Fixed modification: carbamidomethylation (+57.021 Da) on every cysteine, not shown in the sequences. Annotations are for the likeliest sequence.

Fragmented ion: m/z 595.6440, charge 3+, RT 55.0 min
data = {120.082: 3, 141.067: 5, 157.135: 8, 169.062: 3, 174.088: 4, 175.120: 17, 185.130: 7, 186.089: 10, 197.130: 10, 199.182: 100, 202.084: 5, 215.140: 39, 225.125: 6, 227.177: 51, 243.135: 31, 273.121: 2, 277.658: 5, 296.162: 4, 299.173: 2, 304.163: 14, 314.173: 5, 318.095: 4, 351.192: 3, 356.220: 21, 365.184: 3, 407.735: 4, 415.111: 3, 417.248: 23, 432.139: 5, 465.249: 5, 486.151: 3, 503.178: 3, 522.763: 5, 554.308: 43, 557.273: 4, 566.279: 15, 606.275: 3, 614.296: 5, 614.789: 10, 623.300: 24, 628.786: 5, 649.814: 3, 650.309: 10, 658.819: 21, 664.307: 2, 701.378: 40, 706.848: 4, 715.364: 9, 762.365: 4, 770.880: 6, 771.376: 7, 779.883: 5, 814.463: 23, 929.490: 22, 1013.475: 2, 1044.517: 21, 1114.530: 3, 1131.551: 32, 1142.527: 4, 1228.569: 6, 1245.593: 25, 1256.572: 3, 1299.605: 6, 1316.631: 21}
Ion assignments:
| m/z | ion |
|---|---|
| 175.12 | y1 +R |
| 304.16 | y2 +E |
| 417.25 | y3 +L |
| 554.31 | y4 +H |
| 277.66 | y4²⁺ |
| 701.38 | y5 +F |
| 351.19 | y5²⁺ |
| 814.46 | y6 +L |
| 407.74 | y6²⁺ |
| 929.49 | y7 +D |
| 465.25 | y7²⁺ |
| 1044.52 | y8 +D |
| 522.76 | y8²⁺ |
| 1131.55 | y9 +S |
| 566.28 | y9²⁺ |
| 1245.59 | y10 +N |
| 623.30 | y10²⁺ |
| 1316.63 | y11 +A |
| 658.82 | y11²⁺ |
| 715.36 | y12²⁺ +L |
| 779.88 | y13²⁺ +E |
| 227.18 | b2 +LL |
| 356.22 | b3 +E |
| 1114.53 | y9-NH3 |
| 557.27 | y9-H2O²⁺ |
| 1228.57 | y10-NH3 |
| 614.30 | y10-H2O²⁺ |
| 614.79 | y10-NH3²⁺ |
| 1299.61 | y11-NH3 |
| 649.81 | y11-H2O²⁺ |
| 650.31 | y11-NH3²⁺ |
| 706.85 | y12-NH3²⁺ |
| 770.88 | y13-H2O²⁺ |
| 771.38 | y13-NH3²⁺ |
| 199.18 | a2 |
| 157.14 | internal LA-CO |
| 174.09 | internal NS-CO |
| 185.13 | internal LA |
| 186.09 | internal AN |
| 202.08 | internal NS |
| 215.14 | internal LE-CO |
| 225.13 | internal LE-H2O |
| 243.14 | internal LE |
| 273.12 | internal ANS |
| 296.16 | internal ELA-H2O |
| 299.17 | internal LAN |
| 314.17 | internal ELA |
| 318.10 | internal SDD |
| 432.14 | internal NSDD |
| 120.08 | imm(F) |
Rank 1: LLELANSDDLFHLER [confident]
PTMs: none | Share of listed intensity explained: 93% | Bonds covered: 13 of 14 | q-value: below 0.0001 | Source protein: Eukaryotic translation initiation factor 3 subunit A (LOC113502878, A0A7E5WI27) | Residues: 455-469 | Protein's organism: Trichoplusia ni | Observed mass: 1783.910 Da | Order taken from the database: none

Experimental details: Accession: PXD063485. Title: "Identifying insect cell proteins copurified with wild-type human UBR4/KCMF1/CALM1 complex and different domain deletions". Origin (species): Trichoplusia ni. Recorded for this sample: strain: High Five cells; material: purified recombinant human UBR4/KCMF1/CALM1 complex with copurified insect proteins; extract: HisTrap affinity and size-exclusion purification. Protease used: trypsin. For these measurements the instrument was Orbitrap Exploris 480 and fragmentation was done by HCD.